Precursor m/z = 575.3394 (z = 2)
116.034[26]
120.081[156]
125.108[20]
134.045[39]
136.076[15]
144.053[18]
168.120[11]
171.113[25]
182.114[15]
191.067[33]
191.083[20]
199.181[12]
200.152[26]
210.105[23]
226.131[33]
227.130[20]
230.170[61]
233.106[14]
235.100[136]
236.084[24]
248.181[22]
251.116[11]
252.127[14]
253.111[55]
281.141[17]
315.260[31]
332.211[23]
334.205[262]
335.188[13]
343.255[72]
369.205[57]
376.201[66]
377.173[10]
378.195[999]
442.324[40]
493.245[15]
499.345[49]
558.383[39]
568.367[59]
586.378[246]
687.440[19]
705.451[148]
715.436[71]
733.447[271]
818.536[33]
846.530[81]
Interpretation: [TMT6plex]-IVGSFLIGD
ID confidence: 0.99
Lower-ranked matches: none close
Chemical formula: C51[13C]4H89N10[15N]O15 | Calculated mass: 1148.6644 Da | Mass error: -0.1 ppm | Bonds covered: 8 of 8 | Protein's organism: Drosophila melanogaster | Observed mass: 1148.664 Da | Peptide ends: one end was not made by the enzyme
Matched peaks:
y1-H2O+: 116.034
immonium F: 120.081
y1+: 134.045
y2+: 191.067
intact tag: 230.170
a1+: 315.260
b1+: 343.255
b2+: 442.324
b3+: 499.345
a4+: 558.383
b4-H2O+: 568.367
b4+: 586.378
a5+: 705.451
b5-H2O+: 715.436
b5+: 733.447
a6+: 818.536
b6+: 846.530

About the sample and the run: The biological material was derived from Drosophila melanogaster. Digestion enzyme: trypsin. Fragmentation type: HCD.